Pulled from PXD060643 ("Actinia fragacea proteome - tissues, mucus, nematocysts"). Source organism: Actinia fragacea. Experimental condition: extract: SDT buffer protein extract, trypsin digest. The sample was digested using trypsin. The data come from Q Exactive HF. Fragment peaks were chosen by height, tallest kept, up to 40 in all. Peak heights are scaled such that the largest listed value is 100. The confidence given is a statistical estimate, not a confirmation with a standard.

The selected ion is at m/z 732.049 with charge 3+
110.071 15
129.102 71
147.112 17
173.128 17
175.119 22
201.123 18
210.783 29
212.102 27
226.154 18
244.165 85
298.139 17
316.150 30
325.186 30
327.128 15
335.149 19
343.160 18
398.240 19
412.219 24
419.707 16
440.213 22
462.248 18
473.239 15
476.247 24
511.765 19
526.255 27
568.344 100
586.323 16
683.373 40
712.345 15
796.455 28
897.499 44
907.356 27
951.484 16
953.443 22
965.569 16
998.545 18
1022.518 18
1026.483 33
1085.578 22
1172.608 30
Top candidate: LKHEDTNLASSTTLDPNIPK (confidence 0.99)
Modified residues: none
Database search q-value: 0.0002
From protein: Beta-arrestin-1-like isoform X1 (LOC116300307, A0A6P8IEZ3)
Residues: 309-328
Precursor neutral mass: 2193.125 Da
What each peak is: 568.344: y5, 244.165: y2, 129.102: y1-H2O, 897.499: y8, 683.373: y6, 1172.608: y11, 325.186: internal PNI, 796.455: y7, 212.102: internal PN, 476.247: b8 2+, 440.213: internal LDPN, 1085.578: y10, 511.765: b9 2+, 226.154: y2-H2O, 998.545: y9, 1022.518: b9, 147.112: y1, 951.484: b8, 419.707: b7 2+, 110.071: immonium H, 327.128: internal DPN